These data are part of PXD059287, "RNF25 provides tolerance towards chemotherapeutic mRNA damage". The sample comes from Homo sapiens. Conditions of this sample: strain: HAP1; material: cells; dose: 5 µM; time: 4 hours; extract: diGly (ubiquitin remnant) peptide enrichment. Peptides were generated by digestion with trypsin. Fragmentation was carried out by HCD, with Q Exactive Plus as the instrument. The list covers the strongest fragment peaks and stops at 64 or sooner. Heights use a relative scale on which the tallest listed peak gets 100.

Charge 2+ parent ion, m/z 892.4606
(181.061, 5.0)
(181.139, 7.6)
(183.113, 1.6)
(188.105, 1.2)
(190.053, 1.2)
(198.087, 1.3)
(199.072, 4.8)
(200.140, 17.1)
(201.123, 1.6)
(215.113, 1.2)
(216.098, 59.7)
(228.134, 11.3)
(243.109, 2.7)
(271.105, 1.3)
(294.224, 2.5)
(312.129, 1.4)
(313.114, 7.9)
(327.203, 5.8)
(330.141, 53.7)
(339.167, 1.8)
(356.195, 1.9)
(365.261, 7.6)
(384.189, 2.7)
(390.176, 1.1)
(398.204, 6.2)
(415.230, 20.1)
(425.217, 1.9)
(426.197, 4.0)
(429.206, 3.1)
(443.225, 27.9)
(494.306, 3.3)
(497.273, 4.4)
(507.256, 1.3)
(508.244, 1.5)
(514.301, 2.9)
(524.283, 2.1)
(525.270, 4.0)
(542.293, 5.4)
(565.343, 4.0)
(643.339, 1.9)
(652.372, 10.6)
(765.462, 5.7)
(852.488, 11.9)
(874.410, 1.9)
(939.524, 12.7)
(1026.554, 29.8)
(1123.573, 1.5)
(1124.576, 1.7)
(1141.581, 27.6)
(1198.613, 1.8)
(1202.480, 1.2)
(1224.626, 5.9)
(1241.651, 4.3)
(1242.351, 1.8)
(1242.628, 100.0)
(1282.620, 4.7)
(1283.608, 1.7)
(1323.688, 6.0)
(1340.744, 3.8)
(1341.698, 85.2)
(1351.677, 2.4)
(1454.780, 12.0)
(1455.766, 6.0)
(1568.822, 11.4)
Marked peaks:
181.14,y1
294.22,y2
365.26,y3
494.31,y4
565.34,y5
652.37,y6
765.46,y7
852.49,y8
939.52,y9
1026.55,y10
1141.58,y11
1242.63,y12
1341.70,y13
1454.78,y14
1568.82,y15
216.10,b2
330.14,b3
443.23,b4
542.29,b5
643.34,b6
1123.57,y11-H2O
1224.63,y12-H2O
1323.69,y13-H2O
198.09,b2-H2O
199.07,b2-NH3
312.13,b3-H2O
313.11,b3-NH3
425.22,b4-H2O
426.20,b4-NH3
524.28,b5-H2O
525.27,b5-NH3
188.11,a2
415.23,a4
514.30,a5
183.11,internal VT-H2O
200.14,internal NI-CO
201.12,internal VT
215.11,internal QN-CO
228.13,internal NI
243.11,internal QN
327.20,internal NIV
356.20,internal QNI
1124.58,y11-H2O iso1
Peptide candidates:
#1 SQNIVTDSSSLSAEAIR[Label:13C(6)]: 0.99
Molecular formula: C66[13C]6H124N22O30
Backbone bonds with an ion: 15 of 16
Observed mass: 1782.907 Da
Residues whose order the peaks leave open: S1-Q2